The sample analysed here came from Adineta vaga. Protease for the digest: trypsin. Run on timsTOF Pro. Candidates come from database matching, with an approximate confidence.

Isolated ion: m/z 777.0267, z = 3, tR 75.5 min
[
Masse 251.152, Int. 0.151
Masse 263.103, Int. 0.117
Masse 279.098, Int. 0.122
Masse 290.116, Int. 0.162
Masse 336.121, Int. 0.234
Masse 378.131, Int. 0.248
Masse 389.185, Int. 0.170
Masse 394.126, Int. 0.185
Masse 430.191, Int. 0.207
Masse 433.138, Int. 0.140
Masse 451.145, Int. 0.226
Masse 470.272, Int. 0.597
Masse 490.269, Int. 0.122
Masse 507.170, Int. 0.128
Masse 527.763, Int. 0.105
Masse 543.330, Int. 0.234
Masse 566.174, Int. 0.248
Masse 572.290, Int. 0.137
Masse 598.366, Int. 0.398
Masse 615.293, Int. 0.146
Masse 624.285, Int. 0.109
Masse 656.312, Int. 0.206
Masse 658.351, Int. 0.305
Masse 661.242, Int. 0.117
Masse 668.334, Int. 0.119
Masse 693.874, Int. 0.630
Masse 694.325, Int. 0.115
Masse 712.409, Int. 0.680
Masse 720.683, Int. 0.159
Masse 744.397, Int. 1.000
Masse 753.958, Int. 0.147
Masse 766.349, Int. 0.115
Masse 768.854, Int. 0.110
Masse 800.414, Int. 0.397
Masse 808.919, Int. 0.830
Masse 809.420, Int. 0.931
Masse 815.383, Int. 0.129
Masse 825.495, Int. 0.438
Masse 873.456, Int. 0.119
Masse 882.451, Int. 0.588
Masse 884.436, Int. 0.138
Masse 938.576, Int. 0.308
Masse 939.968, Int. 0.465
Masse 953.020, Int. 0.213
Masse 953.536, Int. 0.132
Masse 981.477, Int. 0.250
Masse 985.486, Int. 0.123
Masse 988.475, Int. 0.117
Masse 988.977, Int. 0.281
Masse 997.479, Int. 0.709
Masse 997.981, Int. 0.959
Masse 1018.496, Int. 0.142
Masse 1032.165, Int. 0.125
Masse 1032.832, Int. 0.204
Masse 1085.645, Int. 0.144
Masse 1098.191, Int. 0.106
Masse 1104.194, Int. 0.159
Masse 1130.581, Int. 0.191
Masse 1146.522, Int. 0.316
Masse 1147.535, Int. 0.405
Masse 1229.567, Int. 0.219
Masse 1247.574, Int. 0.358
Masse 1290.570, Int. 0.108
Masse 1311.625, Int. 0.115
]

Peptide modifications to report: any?
No, none.

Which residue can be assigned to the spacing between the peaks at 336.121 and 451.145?
The gap equals 115.024 and corresponds to aspartate (D), which has a residue mass of 115.027.

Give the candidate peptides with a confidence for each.
DGYDDFETADDFLLNKPTPR
Estimated confidence: 0.99
Other possibilities: none

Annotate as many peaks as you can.
y4 470.272; y5 +K 598.366; y6 +N 712.409; y7 +L 825.495; y8 +L 938.576; y9 +F 1085.645; y9++ 543.330; y11++ +DD 658.351; y12++ +A 693.874; y13++ +T 744.397; y14++ +E 808.919; y15++ +F 882.451; y16++ +D 939.968; y17++ +D 997.479; b3 +DGY 336.121; b4 +D 451.145; b5 +D 566.174; y14-NH3++ 800.414; y15-H2O++ 873.456; y17-H2O++ 988.475; y17-NH3++ 988.977; b4-H2O 433.138; int DF 263.103; int YD 279.098; int DDF 378.131; int YDD 394.126; int DDFE 507.170; y14++ isotope 809.420; y17++ isotope 997.981